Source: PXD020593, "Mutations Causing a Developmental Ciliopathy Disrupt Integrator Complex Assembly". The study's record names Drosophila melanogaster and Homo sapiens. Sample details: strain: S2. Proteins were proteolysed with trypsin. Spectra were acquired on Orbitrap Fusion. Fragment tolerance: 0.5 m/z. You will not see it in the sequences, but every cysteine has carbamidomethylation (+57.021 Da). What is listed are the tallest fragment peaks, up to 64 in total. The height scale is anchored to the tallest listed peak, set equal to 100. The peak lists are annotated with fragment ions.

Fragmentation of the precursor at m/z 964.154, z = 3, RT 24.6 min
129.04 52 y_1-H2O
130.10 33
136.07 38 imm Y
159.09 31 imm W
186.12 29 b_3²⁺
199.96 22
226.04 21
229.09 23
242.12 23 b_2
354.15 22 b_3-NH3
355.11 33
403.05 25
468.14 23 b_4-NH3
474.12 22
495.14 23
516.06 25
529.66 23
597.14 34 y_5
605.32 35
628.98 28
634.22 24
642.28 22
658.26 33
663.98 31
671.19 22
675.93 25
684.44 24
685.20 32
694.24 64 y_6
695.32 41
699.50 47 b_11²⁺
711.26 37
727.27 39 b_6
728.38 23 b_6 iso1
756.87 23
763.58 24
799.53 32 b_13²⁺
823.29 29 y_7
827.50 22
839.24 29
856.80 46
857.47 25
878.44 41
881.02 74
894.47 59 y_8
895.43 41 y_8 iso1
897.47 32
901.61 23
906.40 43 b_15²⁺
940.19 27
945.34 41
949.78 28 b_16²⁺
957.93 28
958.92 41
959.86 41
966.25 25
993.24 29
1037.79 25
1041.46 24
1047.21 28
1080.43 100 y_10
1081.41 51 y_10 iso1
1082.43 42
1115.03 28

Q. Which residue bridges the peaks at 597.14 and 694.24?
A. The gap equals 97.10 and corresponds to proline (P), which has a residue mass of 97.05.

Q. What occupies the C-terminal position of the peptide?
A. K, lysine.

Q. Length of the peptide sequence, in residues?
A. Residues: 25.

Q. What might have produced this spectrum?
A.
1. KLENEIKNEWLEANVSVAEPYESAK (very strong, 99%)

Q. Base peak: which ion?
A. mz=1080.43; ion=y_10; description=the last 10 residues (SVAEPYESAK), charge 1+

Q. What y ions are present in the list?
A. y5, y6, y7, y8 and y10.

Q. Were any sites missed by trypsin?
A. Missed sites: 2, after K1 and K7.